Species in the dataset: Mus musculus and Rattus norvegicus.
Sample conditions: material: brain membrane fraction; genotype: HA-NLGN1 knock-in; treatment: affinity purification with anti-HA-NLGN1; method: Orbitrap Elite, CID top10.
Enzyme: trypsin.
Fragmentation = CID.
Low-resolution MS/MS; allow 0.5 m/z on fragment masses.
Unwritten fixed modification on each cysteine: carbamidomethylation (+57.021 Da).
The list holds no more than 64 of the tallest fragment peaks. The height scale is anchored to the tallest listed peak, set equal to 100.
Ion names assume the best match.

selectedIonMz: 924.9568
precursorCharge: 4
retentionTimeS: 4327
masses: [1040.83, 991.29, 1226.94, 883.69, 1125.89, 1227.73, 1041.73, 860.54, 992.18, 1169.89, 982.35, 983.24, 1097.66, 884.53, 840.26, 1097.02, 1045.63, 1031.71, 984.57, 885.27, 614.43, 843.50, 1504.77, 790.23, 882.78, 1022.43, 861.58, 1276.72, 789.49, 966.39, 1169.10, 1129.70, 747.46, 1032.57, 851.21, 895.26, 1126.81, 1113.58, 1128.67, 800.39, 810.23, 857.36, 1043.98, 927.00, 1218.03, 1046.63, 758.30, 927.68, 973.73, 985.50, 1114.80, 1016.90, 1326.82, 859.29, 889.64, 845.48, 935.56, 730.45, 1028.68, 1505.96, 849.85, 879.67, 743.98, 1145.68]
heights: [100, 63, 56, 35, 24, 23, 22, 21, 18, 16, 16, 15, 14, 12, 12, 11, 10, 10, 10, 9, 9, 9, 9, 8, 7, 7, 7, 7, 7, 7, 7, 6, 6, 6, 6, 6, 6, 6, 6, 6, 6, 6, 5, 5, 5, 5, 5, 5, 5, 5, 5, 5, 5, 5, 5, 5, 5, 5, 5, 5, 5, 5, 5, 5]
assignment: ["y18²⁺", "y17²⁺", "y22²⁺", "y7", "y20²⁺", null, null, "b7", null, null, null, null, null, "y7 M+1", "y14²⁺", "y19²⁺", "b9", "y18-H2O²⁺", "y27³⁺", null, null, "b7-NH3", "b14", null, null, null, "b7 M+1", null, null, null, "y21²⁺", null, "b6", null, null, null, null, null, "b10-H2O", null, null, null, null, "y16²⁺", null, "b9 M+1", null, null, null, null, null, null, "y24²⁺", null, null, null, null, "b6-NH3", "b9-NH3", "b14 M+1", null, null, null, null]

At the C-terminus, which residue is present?
K (lysine).

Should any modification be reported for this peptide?
Yes, the peptide has oxidation on M26.

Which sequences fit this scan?
LNQYDLLGQTVDSGIVQSSTGEYVVM[+15.9949]TTHFHLK (confidence 98%)